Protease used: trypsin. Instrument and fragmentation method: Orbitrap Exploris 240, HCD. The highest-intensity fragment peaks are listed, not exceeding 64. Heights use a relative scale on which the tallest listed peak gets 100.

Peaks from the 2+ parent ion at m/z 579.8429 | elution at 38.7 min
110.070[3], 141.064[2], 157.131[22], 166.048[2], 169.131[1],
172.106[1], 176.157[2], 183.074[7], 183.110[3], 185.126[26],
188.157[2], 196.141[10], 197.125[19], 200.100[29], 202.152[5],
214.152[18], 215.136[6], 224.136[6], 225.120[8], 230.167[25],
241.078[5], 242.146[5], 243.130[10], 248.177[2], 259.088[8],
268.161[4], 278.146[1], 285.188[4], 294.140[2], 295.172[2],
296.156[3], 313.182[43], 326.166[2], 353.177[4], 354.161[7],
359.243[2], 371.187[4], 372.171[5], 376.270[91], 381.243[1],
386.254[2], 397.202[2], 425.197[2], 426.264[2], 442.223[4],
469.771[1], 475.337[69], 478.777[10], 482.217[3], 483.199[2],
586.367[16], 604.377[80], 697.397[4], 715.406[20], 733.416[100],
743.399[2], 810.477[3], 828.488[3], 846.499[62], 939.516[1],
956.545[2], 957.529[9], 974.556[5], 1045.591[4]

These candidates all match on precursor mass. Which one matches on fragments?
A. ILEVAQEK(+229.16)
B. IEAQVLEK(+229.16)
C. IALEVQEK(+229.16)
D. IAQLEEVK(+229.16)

D
Matching the b and y ions to the spectrum gives 2 for A, 5 for B, 4 for C and 10 for D.

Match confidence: confident
Fragment assignments: a2 at 157.131; internal-AQ-CO at 172.106; b2 at 185.126; internal-AQ at 200.100; internal-QL-CO at 214.152; internal-LE-CO at 215.136; internal-LE-H2O at 225.120; intact tag at 230.167; internal-EE-H2O at 241.078; internal-QL at 242.146; internal-LE at 243.130; internal-EE at 259.088; a3 at 285.188; b3-H2O at 295.172; b3-NH3 at 296.156; b3 at 313.182; internal-QLE-H2O at 353.177; internal-LEE-H2O at 354.161; y1-NH3 at 359.243; internal-QLE at 371.187; internal-LEE at 372.171; y1 at 376.270; b4 at 426.264; internal-AQLE at 442.223; y2 at 475.337; y6-H2O(2+) at 478.777; y3-H2O at 586.367; y3 at 604.377; y4-H2O at 715.406; y4 at 733.416; y5-H2O at 828.488; y5 at 846.499; y6-H2O at 956.545; y6-NH3 at 957.529; y6 at 974.556; y7 at 1045.591